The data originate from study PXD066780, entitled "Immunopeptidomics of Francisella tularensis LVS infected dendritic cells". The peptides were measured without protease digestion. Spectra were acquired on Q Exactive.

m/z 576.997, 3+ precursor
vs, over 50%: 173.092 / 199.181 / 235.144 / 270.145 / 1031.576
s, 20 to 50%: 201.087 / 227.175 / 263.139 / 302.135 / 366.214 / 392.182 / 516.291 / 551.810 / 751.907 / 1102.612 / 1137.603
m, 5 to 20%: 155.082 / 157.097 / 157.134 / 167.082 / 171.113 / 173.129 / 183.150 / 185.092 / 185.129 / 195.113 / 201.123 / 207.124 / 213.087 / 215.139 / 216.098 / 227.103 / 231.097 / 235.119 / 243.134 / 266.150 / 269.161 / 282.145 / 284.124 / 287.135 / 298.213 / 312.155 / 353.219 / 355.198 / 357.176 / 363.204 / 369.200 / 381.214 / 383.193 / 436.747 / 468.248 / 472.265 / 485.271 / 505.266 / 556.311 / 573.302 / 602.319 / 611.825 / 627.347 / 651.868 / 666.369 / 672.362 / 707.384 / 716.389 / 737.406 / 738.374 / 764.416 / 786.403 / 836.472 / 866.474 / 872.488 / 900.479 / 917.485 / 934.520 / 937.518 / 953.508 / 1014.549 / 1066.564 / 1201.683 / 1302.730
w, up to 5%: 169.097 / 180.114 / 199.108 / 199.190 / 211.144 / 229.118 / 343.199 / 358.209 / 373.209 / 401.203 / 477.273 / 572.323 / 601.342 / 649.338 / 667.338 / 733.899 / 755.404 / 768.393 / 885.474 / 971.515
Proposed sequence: LLAETVAPAVRGANPHL (0.99)
Elemental formula: C77H129N23O22
Matched intensity: 37%
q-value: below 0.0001
From protein: Extended synaptotagmin-1 (Esyt1, Q3U7R1)
Location: 150-166
Species: Mus musculus
Stretches of unproven order: A9-V10, R11-N14, H16-L17
Fragment matches: 199.181 = a_2, 227.175 = b_2, 269.161 = y_2, 284.124 = int AET-18, 298.213 = b_3, 302.135 = int AET, 366.214 = y_3, 401.203 = int AETV, 516.291 = y_10^2+, 551.810 = y_11^2+, 601.342 = y_12^2+, 651.868 = y_13^2+, 707.384 = y_14-18^2+, 716.389 = y_14^2+, 751.907 = y_15^2+, 764.416 = y_7, 934.520 = y_9, 1014.549 = y_10-17, 1031.576 = y_10, 1102.612 = y_11, 1201.683 = y_12, 1302.730 = y_13